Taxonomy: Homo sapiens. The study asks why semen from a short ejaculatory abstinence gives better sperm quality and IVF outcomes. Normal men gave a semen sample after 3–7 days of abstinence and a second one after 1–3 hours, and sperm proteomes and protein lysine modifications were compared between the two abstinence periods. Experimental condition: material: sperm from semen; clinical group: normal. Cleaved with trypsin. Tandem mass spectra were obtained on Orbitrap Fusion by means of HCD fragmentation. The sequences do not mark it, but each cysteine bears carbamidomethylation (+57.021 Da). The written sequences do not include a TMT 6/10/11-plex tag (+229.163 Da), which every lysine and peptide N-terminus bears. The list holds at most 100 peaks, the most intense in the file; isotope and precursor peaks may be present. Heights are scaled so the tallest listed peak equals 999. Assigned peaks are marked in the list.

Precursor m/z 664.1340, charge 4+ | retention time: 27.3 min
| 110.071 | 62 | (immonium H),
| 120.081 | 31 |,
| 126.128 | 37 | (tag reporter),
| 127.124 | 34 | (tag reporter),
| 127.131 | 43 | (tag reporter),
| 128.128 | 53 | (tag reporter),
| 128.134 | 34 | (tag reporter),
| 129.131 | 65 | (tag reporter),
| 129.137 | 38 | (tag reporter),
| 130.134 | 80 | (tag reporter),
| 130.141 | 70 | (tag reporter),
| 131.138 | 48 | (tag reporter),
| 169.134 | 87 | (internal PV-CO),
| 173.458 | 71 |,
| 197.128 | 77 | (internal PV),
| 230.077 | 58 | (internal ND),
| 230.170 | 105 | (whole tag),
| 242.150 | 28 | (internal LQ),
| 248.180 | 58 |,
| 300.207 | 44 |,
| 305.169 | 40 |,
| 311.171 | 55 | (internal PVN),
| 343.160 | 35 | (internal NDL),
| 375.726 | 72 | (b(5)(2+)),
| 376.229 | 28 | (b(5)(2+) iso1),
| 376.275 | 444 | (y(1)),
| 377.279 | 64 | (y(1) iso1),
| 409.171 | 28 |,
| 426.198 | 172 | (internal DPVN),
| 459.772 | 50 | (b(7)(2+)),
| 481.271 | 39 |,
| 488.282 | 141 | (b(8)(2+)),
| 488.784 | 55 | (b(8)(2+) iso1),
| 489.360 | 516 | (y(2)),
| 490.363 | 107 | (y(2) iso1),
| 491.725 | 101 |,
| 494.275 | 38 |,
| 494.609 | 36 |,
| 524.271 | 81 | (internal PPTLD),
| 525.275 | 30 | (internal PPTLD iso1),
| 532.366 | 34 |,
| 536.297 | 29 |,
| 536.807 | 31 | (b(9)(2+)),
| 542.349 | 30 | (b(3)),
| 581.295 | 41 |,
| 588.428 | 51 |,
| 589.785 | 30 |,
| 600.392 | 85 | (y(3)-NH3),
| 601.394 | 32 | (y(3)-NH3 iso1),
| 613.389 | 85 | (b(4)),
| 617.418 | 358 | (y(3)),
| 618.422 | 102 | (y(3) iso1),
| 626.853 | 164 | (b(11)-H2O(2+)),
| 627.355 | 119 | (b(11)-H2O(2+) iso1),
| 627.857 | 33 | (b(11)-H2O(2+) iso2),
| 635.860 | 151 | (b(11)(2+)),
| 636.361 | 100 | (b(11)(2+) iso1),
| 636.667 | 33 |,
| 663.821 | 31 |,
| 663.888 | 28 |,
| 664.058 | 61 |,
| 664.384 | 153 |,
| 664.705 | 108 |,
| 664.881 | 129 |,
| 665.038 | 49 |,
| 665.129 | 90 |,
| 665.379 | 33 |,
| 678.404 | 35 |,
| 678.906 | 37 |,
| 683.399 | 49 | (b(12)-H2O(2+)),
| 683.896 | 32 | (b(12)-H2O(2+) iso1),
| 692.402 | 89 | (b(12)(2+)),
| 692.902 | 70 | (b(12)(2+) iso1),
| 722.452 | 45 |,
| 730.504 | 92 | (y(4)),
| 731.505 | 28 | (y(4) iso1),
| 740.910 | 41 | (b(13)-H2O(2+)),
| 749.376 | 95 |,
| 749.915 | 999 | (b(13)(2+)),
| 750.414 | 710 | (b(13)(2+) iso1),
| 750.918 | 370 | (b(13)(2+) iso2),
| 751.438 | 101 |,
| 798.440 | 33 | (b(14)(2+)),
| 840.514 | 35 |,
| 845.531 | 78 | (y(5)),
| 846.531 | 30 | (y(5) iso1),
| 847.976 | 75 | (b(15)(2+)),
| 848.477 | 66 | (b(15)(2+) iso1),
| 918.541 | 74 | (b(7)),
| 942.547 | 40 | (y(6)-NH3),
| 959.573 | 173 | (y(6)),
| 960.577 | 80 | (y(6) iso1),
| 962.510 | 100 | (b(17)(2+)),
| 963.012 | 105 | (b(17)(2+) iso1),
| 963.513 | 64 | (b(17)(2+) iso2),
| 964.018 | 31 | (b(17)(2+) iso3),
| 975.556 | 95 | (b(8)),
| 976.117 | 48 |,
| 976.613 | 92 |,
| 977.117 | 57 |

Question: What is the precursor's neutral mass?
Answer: From (m/z − 1.00728) × 4 we get 2652.507 Da.

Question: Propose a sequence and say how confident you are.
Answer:
* LAQAHPAGPPTLDPVNDLQLK, near certain, 99%

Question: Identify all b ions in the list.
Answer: b3, b4, b5, b7, b8, b9, b11, b12, b13, b14, b15 and b17.

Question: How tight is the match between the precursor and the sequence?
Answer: The calculated m/z comes out at 664.1324, for an error of +2.4 ppm.